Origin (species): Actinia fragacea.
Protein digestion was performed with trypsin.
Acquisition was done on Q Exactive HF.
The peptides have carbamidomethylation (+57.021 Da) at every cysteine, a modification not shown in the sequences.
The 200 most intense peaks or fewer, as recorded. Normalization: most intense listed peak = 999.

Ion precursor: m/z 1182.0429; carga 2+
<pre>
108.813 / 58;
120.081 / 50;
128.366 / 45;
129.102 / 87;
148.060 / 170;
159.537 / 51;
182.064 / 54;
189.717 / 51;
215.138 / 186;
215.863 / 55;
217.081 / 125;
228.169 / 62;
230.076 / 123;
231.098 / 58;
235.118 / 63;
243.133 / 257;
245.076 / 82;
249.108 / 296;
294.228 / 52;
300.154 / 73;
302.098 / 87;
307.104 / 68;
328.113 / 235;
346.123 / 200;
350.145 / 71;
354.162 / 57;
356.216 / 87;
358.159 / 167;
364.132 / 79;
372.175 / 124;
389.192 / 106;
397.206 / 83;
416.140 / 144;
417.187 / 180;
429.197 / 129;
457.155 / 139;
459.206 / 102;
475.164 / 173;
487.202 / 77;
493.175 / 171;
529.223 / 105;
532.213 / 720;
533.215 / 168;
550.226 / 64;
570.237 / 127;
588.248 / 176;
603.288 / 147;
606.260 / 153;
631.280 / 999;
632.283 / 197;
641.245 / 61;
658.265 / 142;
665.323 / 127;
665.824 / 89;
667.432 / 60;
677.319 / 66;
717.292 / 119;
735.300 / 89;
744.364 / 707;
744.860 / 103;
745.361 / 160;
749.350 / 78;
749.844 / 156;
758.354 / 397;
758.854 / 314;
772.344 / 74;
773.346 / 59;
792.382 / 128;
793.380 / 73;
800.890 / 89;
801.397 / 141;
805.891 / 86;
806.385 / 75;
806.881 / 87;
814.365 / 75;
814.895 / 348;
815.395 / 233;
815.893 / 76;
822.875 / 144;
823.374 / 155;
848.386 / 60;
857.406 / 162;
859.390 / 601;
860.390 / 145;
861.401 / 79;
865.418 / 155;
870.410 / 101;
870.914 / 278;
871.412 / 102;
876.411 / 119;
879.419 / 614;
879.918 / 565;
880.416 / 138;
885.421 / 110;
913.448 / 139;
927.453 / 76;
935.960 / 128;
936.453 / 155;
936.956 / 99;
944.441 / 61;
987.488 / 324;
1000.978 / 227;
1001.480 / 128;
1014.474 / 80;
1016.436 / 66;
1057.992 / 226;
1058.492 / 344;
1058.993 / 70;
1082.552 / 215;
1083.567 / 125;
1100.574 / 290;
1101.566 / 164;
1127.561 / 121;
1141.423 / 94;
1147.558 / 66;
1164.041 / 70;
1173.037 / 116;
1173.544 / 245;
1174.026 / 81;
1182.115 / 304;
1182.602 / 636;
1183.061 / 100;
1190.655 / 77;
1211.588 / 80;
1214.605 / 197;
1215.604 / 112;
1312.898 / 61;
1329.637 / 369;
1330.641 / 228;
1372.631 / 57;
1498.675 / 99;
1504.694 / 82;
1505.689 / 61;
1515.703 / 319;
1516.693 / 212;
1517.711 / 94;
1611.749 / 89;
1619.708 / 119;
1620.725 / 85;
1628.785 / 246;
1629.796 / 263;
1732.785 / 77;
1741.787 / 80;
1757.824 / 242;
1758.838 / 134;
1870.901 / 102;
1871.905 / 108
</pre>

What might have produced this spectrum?
[Gln->pyro-Glu]-QAPHDVIDKINDGEIEIEDTE (almost certain, 99%)

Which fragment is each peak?
y1 = 148.060, int. EI-CO = 215.138, int. DT = 217.081, int. ND = 230.076, y2-H2O = 231.098, int. PH = 235.118, int. EI = 243.133, int. ED = 245.076, y2 = 249.108, int. GEI = 300.154, int. DGE = 302.098, y3-H2O = 346.123, int. PHD = 350.145, int. EIE-H2O = 354.162, int. IEI = 356.216, int. IED = 358.159, y3 = 364.132, int. EIE = 372.175, a4 = 389.192, int. NDGE = 416.140, b4 = 417.187, int. GEIE = 429.197, int. IEDT = 459.206, y4-H2O = 475.164, int. EIED = 487.202, y4 = 493.175, b5 = 532.213, b5 M+1 = 533.215, y5-H2O = 588.248, a6 = 603.288, y5 = 606.260, b6 = 631.280, b6 M+1 = 632.283, b12 2+ = 665.323, b12 2+ M+1 = 665.824, int. PHDVID = 677.319, y6-H2O = 717.292, y6 = 735.300, b7 = 744.364, b7 M+1 = 745.361, b14-H2O 2+ = 749.350, b14-NH3 2+ = 749.844, b14 2+ = 758.354, b14 2+ M+1 = 758.854, b15-H2O 2+ = 805.891, b15 2+ = 814.895, b15 2+ M+1 = 815.395, b15 2+ M+2 = 815.893, y7 = 848.386, b8 = 859.390, b8 M+1 = 860.390, b8 M+2 = 861.401, b16-H2O 2+ = 870.410, b16 2+ = 879.419, b16 2+ M+1 = 879.918, b16 2+ M+2 = 880.416, b17-NH3 2+ = 927.453, b17 2+ = 935.960, b9 = 987.488, y9-H2O = 1016.436, b19 2+ = 1057.992, b19 2+ M+1 = 1058.492, b19 2+ M+2 = 1058.993, b10-H2O = 1082.552, b10 = 1100.574, p-H2O 2+ = 1173.037, p-H2O 2+ M+1 = 1173.544, b11 = 1214.605, b11 M+1 = 1215.604, b12 = 1329.637, b12 M+1 = 1330.641, b14-NH3 = 1498.675, y13 = 1504.694, y13 M+1 = 1505.689, b14 = 1515.703, b15-NH3 = 1611.749, y14 = 1619.708, b15 = 1628.785, b15 M+1 = 1629.796, b16 = 1757.824, b16 M+1 = 1758.838, b17 = 1870.901, b17 M+1 = 1871.905

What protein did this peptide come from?
Large ribosomal subunit protein uL11 (LOC116308597, A0A6P8J5F6, Actinia tenebrosa), residues 146 to 166.

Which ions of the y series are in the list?
y1, y2, y3, y4, y5, y6, y7, y13 and y14.

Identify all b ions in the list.
b4, b5, b6, b7, b8, b9, b10, b11, b12, b14, b15, b16, b17 and b19.

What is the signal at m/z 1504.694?
What appears at m/z 1504.694 is y13, namely the last 13 residues (KINDGEIEIEDTE), charge 1+.